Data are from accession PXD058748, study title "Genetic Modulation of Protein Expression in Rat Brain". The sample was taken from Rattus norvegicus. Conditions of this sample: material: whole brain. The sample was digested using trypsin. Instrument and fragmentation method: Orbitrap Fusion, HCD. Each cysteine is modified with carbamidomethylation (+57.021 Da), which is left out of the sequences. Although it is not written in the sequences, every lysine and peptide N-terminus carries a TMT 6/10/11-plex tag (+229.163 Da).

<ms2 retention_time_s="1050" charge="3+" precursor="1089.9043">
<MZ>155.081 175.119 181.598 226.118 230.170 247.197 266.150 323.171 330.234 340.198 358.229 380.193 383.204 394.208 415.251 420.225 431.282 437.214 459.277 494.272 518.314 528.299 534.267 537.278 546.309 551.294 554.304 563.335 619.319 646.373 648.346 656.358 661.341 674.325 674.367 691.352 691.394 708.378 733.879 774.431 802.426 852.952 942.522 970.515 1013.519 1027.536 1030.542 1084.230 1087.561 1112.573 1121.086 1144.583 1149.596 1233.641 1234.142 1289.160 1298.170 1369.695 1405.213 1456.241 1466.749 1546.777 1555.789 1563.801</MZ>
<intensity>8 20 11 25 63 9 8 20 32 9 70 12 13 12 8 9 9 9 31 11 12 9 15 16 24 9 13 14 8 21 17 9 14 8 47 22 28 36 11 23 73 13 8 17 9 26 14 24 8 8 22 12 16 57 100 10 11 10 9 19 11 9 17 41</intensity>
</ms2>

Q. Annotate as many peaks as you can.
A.
y25^2+ M+1	1234.142
b5	802.426
b1	358.229
intact tag	230.170
y25^2+	1233.641
b4	674.367
y16	1563.801
y7	708.378
a1	330.234
b2	459.277
b8	1027.536
int. QP	226.118
precursor-17^3+	1084.230
b3	546.309
a5	774.431
y7-17	691.352
y22^2+	1121.086
a4	646.373
int. PPQ	323.171
y1	175.119
b7	970.515
y23^2+	1149.596
y5-17	537.278
int. PPPQGG	534.267
y10	1030.542
y5	554.304
y3-17	383.204
b14^2+	852.952
int. PPQG	380.193
int. PPAQ	394.208
a3	518.314
y12	1144.583
y15^2+	733.879
y15	1466.749
y26-17^2+	1289.160
y14	1369.695
b3-18	528.299
int. PPQGG	437.214
y16-17	1546.777
y28^2+	1405.213
int. PPPQ	420.225
a2	431.282
y10-17	1013.519
b4-18	656.358
int. PPA	266.150
y11	1087.561
a7	942.522
int. GP	155.081
y22-17^2+	1112.573

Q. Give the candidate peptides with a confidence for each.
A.
1) QTSQQPAGPPAQQRPPPQGGPPQPGPGPQR - very high

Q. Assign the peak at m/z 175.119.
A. m/z: 175.119 | Ion: y1 | Description: the last residue (R), charge 1+

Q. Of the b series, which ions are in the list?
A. b1, b2, b3, b4, b5, b7, b8 and b14.

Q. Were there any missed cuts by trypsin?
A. No missed sites.

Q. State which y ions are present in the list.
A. y1, y5, y7, y10, y11, y12, y14, y15, y16, y22, y23, y25 and y28.